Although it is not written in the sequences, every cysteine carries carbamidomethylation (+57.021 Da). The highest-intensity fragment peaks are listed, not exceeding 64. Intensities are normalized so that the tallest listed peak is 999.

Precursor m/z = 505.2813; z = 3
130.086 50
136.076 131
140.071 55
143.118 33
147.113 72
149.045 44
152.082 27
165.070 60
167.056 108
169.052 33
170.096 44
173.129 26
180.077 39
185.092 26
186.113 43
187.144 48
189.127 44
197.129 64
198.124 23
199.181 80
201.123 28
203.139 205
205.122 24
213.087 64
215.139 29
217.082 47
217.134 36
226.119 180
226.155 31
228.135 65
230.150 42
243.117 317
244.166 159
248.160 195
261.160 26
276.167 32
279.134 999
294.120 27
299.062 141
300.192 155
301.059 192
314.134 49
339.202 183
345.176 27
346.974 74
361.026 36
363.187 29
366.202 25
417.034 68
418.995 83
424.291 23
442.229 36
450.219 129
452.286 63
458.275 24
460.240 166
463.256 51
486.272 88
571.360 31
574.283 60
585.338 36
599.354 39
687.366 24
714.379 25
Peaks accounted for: y1 +K = 147.113 | y2 +T = 248.160 | y3 +D = 363.187 | y4 +P = 460.240 | y5 +N = 574.283 | y6 +I = 687.366 | b3 +IPQ = 339.202 | b4 +L = 452.286 | b5 +F = 599.354 | y1-NH3 = 130.086 | y2-H2O = 230.150 | y3-H2O = 345.176 | y4-H2O = 442.229 | y5-NH3++ = 279.134 | a4 = 424.291 | a5 = 571.360 | int. PDT = 314.134 | int. PQLF = 486.272 | int. PQLFV = 585.338 | int. PQLFVE = 714.379
Shortlist:
1) IPQLFVEINPDTK, 99%
Elemental formula: C70H112N16O21
Share of listed intensity explained: 41%
Bonds covered: 9 of 12
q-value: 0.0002
Organism: Equus caballus
Precursor neutral mass: 1512.822 Da
Residues the ladder does not order: I1-Q3, V6-E7

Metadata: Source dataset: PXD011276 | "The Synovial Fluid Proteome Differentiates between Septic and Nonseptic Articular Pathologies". Organism of origin: Equus caballus. The sample: material: synovial fluid; health: osteoarthritis; extract: ProteoMiner low-abundance protein enrichment, on-bead tryptic digest. Proteins were digested with trypsin. Data were collected on Q Exactive.